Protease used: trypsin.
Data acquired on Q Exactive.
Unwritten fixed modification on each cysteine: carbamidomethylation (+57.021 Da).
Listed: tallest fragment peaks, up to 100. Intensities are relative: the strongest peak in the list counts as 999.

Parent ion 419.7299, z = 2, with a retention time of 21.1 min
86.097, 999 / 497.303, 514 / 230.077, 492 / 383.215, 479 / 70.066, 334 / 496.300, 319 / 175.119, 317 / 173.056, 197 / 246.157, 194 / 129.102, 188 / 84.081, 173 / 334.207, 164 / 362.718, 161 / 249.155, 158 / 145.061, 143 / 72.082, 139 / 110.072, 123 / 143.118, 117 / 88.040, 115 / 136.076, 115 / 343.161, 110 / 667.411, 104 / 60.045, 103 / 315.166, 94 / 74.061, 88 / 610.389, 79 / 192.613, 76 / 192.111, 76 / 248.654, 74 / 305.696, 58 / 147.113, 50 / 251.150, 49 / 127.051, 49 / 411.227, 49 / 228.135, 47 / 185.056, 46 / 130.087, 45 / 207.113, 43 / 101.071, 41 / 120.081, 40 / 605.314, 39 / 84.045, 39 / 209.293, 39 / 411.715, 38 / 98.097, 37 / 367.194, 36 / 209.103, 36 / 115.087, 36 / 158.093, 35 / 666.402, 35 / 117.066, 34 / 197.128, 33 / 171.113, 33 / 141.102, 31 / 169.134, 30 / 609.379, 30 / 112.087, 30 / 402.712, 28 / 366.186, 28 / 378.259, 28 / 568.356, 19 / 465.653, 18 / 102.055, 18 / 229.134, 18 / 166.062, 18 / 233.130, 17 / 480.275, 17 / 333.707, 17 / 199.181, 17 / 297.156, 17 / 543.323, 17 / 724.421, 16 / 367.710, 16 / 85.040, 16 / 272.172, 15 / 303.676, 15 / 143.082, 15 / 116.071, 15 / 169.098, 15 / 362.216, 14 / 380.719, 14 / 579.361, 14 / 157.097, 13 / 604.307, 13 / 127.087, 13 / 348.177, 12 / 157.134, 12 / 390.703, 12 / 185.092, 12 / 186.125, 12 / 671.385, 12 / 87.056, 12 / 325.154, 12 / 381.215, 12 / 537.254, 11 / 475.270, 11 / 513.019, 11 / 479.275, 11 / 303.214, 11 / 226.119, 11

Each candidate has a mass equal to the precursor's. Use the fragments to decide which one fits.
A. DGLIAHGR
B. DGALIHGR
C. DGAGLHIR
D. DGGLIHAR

DGGLIHAR, listed as D. Looking at matched b and y ions, we get 5 for A, 5 for B, 5 for C and 13 for D.

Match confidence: confident, 99%
Assigned peaks: 175.119 y1, 246.157 y2, 383.215 y3, 496.300 y4, 248.654 y4++, 609.379 y5, 666.402 y6, 333.707 y6++, 362.216 y7++, 173.056 b2, 230.077 b3, 343.161 b4, 297.156 b6++, 158.093 y1-NH3, 366.186 y3-NH3, 479.275 y4-NH3, 325.154 b4-H2O, 88.040 a1, 145.061 a2, 315.166 a4, 143.118 int. GL-CO, 171.113 int. GL, 209.103 int. HA, 228.135 int. GGL, 251.150 int. IH, 86.097 immonium L/I, 110.072 immonium H, 112.087 immonium R-NH3